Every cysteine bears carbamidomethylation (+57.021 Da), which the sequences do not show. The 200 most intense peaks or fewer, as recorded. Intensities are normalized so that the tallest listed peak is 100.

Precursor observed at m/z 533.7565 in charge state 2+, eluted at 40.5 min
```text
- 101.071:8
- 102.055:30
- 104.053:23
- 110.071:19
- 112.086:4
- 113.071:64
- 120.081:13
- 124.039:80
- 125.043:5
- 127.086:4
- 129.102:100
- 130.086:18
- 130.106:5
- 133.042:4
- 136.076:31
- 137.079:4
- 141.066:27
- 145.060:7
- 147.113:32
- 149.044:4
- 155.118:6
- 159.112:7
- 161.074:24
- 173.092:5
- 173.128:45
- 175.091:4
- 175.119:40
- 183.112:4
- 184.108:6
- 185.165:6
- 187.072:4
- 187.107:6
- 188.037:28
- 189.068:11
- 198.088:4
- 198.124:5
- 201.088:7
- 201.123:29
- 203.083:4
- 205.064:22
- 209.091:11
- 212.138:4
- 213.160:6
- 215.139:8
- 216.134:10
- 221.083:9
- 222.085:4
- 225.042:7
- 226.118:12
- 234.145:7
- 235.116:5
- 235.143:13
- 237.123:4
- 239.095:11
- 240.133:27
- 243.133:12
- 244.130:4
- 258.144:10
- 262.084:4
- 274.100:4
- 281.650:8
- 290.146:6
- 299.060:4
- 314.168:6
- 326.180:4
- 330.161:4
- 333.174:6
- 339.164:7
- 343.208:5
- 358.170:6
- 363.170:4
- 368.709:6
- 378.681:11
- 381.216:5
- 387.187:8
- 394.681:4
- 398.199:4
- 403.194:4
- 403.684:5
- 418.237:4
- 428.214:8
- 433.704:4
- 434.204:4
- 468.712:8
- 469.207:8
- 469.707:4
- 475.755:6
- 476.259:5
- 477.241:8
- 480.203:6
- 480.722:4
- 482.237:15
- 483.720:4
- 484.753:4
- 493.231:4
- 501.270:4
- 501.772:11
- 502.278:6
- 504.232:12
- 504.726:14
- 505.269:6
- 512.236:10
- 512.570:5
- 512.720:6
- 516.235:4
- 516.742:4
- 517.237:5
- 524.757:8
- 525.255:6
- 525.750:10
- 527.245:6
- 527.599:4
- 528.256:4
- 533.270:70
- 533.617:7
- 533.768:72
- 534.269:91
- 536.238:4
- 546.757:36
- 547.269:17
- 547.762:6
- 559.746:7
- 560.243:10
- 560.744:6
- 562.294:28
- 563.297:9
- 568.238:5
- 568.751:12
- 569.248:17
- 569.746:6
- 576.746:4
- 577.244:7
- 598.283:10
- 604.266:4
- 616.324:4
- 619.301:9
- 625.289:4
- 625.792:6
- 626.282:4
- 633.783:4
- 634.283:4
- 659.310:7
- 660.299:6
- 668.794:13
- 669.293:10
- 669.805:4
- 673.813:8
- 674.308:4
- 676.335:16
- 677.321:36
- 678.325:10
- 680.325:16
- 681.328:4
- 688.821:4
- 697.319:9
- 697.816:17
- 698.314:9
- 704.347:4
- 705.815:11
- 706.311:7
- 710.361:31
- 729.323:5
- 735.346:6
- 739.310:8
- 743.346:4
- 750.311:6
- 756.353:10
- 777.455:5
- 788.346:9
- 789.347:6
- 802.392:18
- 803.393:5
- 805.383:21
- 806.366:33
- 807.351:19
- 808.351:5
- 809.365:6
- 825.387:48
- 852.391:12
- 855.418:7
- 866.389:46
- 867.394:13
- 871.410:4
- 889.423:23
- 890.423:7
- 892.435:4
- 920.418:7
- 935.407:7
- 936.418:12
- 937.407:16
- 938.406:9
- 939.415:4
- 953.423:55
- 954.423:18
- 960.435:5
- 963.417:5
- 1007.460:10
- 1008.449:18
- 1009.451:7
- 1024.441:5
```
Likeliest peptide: LSGESLM(ox)GEK (almost certain)
Monoisotopic mass: 1065.5012 Da
Mass error: -2.6 ppm
Backbone bonds with an ion: 6 of 9
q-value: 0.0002
Measured neutral mass: 1065.498 Da
Fragment annotation: [(147.113, "y1"), (333.174, "y3"), (680.325, "y6"), (809.365, "y7"), (866.389, "y8"), (433.704, "y8(2+)"), (953.423, "y9"), (201.123, "b2"), (258.144, "b3"), (387.187, "b4"), (129.102, "y1-18"), (130.086, "y1-17"), (616.324, "y6-64"), (802.392, "y8-64"), (889.423, "y9-64"), (935.407, "y9-18"), (183.112, "b2-18"), (240.133, "b3-18"), (173.128, "a2"), (524.757, "prec-18(2+)"), (274.100, "SGE internal"), (102.055, "imm(E)"), (104.053, "imm(M)"), (130.106, "y1-18 13C"), (434.204, "y8(2+) 13C"), (525.255, "prec-18(2+) 13C"), (681.328, "y6 13C"), (803.393, "y8-64 13C"), (867.394, "y8 13C"), (890.423, "y9-64 13C"), (954.423, "y9 13C")]
Further peaks fit a co-eluting peptide: GM(ox)GSLEAMENGSKDR [z=3] - y1 175.119, b2 205.064, b3 262.084, y2 290.146, y3 418.237, y4 505.269, y5 562.294, y6 676.335, y7 805.383, y8 936.418, y9 1007.460

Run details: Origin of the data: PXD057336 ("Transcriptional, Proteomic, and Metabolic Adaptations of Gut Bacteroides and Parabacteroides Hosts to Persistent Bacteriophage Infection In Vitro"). Protease: trypsin. The peptide ions were fragmented by HCD; the mass spectrometer was Orbitrap Exploris 480.